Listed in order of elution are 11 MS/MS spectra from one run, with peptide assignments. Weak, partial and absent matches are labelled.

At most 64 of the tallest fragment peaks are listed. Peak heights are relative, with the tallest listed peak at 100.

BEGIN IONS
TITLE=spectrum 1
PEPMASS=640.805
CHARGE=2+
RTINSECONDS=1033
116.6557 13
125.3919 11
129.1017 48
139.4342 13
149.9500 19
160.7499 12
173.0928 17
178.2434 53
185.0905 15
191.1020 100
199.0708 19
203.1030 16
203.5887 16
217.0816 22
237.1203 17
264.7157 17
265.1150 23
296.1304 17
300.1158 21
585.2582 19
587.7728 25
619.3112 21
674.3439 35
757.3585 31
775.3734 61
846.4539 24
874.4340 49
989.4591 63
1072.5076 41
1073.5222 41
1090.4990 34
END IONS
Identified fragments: 191.1020: y2, 775.3734: b7, 874.4340: b8, 989.4591: b9, 1090.4990: b10, 173.0928: y2-H2O, 757.3585: b7-H2O, 1072.5076: b10-H2O, 587.7728: b11-NH3++, 185.0905: internal TT-H2O, 199.0708: internal DT-H2O, 203.1030: internal TT, 217.0816: internal DT
Proposed sequence: KVEMN[+0.9840]ATVDTTA (70%); or something else (30%)

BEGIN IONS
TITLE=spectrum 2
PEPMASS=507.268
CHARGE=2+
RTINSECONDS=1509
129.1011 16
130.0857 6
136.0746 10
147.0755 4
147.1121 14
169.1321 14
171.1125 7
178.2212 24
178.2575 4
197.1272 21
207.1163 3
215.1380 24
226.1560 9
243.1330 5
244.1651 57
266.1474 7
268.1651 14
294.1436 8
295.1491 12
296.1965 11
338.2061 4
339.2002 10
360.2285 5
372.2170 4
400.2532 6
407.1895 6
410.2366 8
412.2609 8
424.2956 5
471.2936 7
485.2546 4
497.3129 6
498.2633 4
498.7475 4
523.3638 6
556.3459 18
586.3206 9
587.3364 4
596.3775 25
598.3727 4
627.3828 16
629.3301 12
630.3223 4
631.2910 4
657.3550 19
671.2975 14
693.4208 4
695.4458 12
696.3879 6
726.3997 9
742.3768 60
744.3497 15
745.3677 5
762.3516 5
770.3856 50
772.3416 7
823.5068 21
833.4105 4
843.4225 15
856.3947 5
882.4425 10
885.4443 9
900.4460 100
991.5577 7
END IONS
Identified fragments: 147.1121: y1, 244.1651: y2, 744.3497: y6, 843.4225: y7, 900.4460: y8, 171.1125: b2, 407.1895: b4, 671.2975: b6, 129.1011: y1-H2O, 130.0857: y1-NH3, 226.1560: y2-H2O, 882.4425: y8-H2O, 498.2633: precursor-H2O++, 498.7475: precursor-NH3++, 136.0746: imm. Y
Proposed sequence: IGVDYTVPK with a sodium ion in place of a proton (+21.982 Da); the site is not settled (90%)

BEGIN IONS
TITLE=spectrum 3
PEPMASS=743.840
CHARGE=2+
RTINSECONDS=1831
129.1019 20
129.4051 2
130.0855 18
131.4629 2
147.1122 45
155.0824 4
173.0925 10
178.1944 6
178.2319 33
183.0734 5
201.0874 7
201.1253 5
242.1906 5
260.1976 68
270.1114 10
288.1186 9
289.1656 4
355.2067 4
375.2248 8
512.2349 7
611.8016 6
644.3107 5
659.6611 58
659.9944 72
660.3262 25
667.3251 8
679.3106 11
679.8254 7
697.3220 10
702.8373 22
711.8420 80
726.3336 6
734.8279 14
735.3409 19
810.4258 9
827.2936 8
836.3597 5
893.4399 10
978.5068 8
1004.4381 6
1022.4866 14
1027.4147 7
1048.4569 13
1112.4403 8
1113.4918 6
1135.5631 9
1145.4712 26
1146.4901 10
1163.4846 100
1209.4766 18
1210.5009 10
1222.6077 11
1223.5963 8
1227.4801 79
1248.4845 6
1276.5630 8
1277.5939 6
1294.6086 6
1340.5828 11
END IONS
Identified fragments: 147.1122: y1, 260.1976: y2, 375.2248: y3, 512.2349: y4, 697.3220: y6, 679.3106: y12++, 201.0874: b2, 288.1186: b3, 1112.4403: b10, 1227.4801: b11, 1340.5828: b12, 129.1019: y1-H2O, 130.0855: y1-NH3, 893.4399: y8-CH4SO, 1135.5631: y10-CH4SO, 183.0734: b2-H2O, 270.1114: b3-H2O, 1048.4569: b10-CH4SO, 1163.4846: b11-CH4SO, 1209.4766: b11-H2O, 1276.5630: b12-CH4SO, 173.0925: a2, 711.8420: precursor-CH4SO++, 734.8279: precursor-H2O++
Proposed sequence: EASLEM[+15.9949]LGQDDIK + a sodium ion in place of a proton (+21.982 Da) (site open) (90%)

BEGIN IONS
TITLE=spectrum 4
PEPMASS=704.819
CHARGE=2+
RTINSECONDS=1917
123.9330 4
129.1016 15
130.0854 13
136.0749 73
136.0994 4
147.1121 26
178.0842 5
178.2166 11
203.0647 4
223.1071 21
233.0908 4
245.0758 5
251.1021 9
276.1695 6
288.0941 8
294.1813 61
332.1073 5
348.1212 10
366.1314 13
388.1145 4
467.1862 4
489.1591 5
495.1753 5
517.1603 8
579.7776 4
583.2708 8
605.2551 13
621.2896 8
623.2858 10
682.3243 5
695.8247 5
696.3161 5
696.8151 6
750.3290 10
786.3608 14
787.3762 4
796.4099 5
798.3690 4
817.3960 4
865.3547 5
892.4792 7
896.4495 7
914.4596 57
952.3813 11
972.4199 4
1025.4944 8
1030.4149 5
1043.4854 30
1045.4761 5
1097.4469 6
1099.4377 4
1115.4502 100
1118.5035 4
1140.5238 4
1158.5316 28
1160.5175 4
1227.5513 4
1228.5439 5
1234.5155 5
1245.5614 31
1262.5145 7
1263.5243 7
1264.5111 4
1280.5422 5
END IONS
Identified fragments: 147.1121: y1, 294.1813: y2, 583.2708: y5, 892.4792: y8, 1043.4854: y9, 1158.5316: y10, 579.7776: y10++, 1245.5614: y11, 623.2858: y11++, 251.1021: b2, 366.1314: b3, 517.1603: b4, 1115.4502: b10, 1262.5145: b11, 129.1016: y1-H2O, 130.0854: y1-NH3, 276.1695: y2-H2O, 1025.4944: y9-H2O, 1140.5238: y10-H2O, 1227.5513: y11-H2O, 1228.5439: y11-NH3, 233.0908: b2-H2O, 348.1212: b3-H2O, 1097.4469: b10-H2O, 223.1071: a2, 489.1591: a4, 203.0647: internal SD, 136.0749: imm. Y, 1263.5243: b11 isotope
Proposed sequence: YSDEPLVSSDFK, carrying a sodium ion in place of a proton (+21.982 Da) at an undetermined site (90%)

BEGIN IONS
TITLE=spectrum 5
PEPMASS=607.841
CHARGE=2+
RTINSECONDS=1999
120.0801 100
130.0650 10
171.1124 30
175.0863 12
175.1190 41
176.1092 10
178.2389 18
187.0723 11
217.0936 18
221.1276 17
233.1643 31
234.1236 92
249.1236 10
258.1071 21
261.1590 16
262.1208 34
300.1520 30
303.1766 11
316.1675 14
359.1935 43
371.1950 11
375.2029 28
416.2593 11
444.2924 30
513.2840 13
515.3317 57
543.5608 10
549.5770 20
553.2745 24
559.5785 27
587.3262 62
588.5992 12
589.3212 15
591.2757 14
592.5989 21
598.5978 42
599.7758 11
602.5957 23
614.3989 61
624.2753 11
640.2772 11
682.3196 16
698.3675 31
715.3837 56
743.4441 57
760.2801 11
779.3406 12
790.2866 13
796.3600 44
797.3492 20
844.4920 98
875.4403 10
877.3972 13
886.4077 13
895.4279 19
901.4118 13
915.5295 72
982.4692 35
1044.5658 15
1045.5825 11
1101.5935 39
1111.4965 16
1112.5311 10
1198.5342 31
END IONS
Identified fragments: 175.1190: y1, 444.2924: y4, 515.3317: y5, 614.3989: y6, 844.4920: y8, 915.5295: y9, 1044.5658: y10, 1101.5935: y11, 171.1124: b2, 300.1520: b3, 371.1950: b4, 258.1071: internal GEA
Proposed sequence: LGEASE[+14.0157]VAGLVR (55%); or something else (45%)

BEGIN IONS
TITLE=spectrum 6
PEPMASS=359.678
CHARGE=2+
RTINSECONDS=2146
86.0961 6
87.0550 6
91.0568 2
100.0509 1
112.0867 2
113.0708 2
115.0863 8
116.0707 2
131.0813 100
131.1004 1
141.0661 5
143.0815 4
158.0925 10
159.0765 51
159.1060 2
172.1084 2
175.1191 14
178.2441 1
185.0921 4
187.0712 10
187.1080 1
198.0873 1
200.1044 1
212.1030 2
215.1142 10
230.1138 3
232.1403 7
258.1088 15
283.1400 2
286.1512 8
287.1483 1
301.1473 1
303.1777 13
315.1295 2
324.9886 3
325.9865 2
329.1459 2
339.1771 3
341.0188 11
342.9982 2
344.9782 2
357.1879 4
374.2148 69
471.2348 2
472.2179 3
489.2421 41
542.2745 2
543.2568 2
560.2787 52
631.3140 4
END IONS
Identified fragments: 175.1191: y1, 232.1403: y2, 303.1777: y3, 374.2148: y4, 489.2421: y5, 560.2787: y6, 631.3140: y7, 159.0765: b2, 230.1138: b3, 158.0925: y1-NH3, 215.1142: y2-NH3, 286.1512: y3-NH3, 357.1879: y4-NH3, 471.2348: y5-H2O, 472.2179: y5-NH3, 543.2568: y6-NH3, 141.0661: b2-H2O, 212.1030: b3-H2O, 131.0813: a2, 115.0863: internal AA-CO, 143.0815: internal AA, 187.0712: internal AD, 200.1044: internal AAG, 258.1088: internal AAD, 315.1295: internal DAAG, 329.1459: internal AADA, 112.0867: imm. R-NH3
Proposed sequence: SAADAAGR (99%)
Molecular formula: C27H47N11O12; Calculated mass: 717.3406 Da; Cleavage: one end was not made by the enzyme

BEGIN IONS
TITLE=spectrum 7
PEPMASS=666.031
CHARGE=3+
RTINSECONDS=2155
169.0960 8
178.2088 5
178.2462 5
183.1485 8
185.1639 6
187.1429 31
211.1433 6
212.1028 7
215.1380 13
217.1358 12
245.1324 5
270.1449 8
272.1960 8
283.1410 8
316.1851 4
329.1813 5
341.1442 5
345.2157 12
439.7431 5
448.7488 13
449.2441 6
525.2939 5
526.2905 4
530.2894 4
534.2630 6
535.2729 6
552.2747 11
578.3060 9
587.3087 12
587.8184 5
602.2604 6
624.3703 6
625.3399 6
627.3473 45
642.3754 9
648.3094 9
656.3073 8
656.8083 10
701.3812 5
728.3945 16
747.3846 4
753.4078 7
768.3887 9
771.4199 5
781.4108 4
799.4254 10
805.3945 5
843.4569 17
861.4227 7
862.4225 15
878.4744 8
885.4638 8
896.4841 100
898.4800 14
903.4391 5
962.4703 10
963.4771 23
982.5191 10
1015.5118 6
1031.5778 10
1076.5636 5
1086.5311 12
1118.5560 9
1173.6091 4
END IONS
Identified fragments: 345.2157: y3, 530.2894: y5, 627.3473: y6, 728.3945: y7, 799.4254: y8, 896.4841: y9, 448.7488: y9++, 215.1380: b2, 316.1851: b3, 642.3754: b6, 771.4199: b7, 781.4108: y8-H2O, 878.4744: y9-H2O, 439.7431: y9-H2O++, 525.2939: b5-H2O, 526.2905: b5-NH3, 624.3703: b6-H2O, 753.4078: b7-H2O, 982.5191: b9-H2O, 187.1429: a2, 169.0960: internal PA, 270.1449: internal PAT, 283.1410: internal PGQ, 329.1813: internal TLN, 552.2747: internal PATPGQ
Proposed sequence: TLTLNVEQTVPATPGQPTK with an M+1 precursor (99%)
Molecular formula: C87H147N23O30; Calculated mass: 1994.0684 Da

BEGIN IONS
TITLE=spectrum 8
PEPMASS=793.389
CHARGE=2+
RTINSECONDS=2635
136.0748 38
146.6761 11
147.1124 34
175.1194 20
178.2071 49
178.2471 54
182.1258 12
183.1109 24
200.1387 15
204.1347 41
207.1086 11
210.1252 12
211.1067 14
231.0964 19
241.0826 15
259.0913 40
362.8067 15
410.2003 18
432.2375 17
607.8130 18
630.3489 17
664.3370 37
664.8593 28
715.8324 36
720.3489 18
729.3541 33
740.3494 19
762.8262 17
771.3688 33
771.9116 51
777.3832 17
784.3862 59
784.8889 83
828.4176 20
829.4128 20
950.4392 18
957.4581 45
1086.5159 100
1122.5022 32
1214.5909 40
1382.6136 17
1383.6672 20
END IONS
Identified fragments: 147.1124: y1, 204.1347: y2, 729.3541: y6, 828.4176: y7, 957.4581: y8, 1086.5159: y9, 1214.5909: y10, 607.8130: y10++, 664.3370: y11++, 259.0913: b2, 1122.5022: b9, 720.3489: b12++, 241.0826: b2-H2O, 740.3494: b6-H2O, 231.0964: a2, 784.3862: precursor-H2O++, 784.8889: precursor-NH3++
Proposed sequence: EELKEEVQDFLGK, carrying a sodium ion in place of a proton (+21.982 Da) at an undetermined site (90%)

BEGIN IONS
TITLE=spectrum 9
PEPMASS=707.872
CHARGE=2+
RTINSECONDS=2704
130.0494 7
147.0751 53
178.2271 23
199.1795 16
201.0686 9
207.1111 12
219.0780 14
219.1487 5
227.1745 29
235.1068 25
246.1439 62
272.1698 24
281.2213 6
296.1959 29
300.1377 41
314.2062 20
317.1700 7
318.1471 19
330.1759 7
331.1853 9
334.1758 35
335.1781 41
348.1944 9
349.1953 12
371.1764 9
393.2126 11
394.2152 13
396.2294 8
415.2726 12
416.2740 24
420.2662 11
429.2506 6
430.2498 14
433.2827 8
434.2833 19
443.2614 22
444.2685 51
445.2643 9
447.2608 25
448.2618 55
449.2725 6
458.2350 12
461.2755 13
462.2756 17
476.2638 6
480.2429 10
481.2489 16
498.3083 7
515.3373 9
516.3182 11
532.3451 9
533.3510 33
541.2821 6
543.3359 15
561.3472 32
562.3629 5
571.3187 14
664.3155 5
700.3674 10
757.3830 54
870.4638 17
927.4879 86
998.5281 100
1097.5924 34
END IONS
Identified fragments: none
Proposed sequence: not identified

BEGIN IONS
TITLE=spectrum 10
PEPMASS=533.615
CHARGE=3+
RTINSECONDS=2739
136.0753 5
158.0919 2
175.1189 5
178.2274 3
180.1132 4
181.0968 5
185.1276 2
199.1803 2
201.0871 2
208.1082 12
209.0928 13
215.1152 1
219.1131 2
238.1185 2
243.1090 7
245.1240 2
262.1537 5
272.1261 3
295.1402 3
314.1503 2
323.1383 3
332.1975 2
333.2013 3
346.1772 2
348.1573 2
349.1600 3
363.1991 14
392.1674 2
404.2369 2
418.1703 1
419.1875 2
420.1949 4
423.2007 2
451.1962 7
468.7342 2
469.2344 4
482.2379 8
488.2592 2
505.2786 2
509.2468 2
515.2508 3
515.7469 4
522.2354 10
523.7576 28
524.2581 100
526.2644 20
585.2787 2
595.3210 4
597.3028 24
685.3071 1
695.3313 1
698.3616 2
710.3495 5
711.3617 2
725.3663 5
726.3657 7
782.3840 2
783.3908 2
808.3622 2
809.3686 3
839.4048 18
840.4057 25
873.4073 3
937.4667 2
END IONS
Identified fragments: 175.1189: y1, 482.2379: y4, 595.3210: y5, 710.3495: y6, 873.4073: y7, 158.0919: y1-NH3, 199.1803: a2, 136.0753: imm. Y
Proposed sequence: LLAAEGVAYDIGSYR with an M+1 precursor (80%); or something else (20%)

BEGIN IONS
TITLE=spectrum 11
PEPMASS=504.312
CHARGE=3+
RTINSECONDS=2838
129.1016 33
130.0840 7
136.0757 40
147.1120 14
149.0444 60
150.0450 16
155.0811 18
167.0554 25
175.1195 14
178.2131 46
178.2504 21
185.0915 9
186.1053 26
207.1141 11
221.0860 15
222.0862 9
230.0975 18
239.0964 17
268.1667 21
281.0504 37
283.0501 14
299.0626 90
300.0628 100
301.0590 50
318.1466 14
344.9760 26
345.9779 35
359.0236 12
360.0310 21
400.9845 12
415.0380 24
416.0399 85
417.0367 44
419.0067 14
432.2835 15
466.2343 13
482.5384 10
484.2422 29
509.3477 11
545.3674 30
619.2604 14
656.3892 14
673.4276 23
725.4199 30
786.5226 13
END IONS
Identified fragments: 147.1120: y1, 432.2835: y4, 545.3674: y5, 673.4276: y6, 509.3477: b5, 725.4199: b7, 129.1016: y1-H2O, 130.0840: y1-NH3
Proposed sequence: KIPGLTDLQIATLK (90%)
Molecular formula: C69H123N17O20; Calculated mass: 1509.9130 Da; Cleavage: one end was not made by the enzyme

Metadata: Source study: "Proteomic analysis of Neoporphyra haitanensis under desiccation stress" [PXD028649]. Sample: Pyropia haitanensis. Proteolysis was carried out with trypsin. The peptide ions were fragmented by HCD; the mass spectrometer was Orbitrap Fusion Lumos.